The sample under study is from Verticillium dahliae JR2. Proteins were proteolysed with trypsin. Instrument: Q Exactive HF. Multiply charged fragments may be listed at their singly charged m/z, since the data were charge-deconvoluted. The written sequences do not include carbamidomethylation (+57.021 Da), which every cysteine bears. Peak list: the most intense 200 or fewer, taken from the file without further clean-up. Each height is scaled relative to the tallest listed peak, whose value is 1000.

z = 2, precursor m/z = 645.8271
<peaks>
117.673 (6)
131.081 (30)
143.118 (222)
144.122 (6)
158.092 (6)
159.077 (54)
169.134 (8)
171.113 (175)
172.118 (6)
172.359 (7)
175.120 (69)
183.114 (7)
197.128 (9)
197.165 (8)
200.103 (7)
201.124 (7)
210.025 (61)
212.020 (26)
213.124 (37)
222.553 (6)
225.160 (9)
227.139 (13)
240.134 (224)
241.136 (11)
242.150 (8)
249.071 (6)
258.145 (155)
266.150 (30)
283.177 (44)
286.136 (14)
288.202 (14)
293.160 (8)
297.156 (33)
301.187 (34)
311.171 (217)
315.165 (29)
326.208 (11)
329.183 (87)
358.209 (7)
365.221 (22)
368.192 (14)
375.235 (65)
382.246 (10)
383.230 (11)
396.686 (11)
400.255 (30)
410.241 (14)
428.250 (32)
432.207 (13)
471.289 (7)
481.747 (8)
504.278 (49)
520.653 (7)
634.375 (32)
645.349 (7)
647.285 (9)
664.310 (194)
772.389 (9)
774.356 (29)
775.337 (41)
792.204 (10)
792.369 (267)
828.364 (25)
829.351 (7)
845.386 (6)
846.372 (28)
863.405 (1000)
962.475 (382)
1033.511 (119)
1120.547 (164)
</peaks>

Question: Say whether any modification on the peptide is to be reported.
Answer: Nope.

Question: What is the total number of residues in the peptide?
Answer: 12 residues long.

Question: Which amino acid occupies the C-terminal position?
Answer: R, arginine.

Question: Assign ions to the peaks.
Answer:
  131.081 int SA-CO
  143.118 a2
  144.122 a2 13C
  158.092 y1-NH3
  159.077 int SA
  171.113 b2
  172.118 b2 13C
  175.120 y1
  183.114 int LS-H2O
  200.103 int AQ
  201.124 int LS
  240.134 b3-H2O
  241.136 b3-H2O 13C
  242.150 int AVA
  258.145 b3
  288.202 y2
  301.187 a4
  311.171 b4-H2O
  329.183 b4
  358.209 y3-NH3
  375.235 y3
  396.686 y6++
  400.255 a5
  410.241 b5-H2O
  428.250 b5
  432.207 y7++
  504.278 y4
  664.310 y5
  774.356 y6-H2O
  775.337 y6-NH3
  792.369 y6
  846.372 y7-NH3
  863.405 y7
  962.475 y8
  1033.511 y9
  1120.547 y10

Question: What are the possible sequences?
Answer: GLSAVAQCESLR (99%)

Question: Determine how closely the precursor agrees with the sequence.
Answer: Taking 645.8272 as the calculated m/z, the error equals -0.1 ppm.

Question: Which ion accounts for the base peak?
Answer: m/z 863.405 is labelled y7, which refers to the last 7 residues (AQCESLR), charge 1+.

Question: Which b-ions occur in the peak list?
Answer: b2, b3, b4 and b5.

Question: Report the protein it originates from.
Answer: 40S ribosomal protein S3 (BJF96_g4548, A0A2J8CNG2), residues 98 to 109.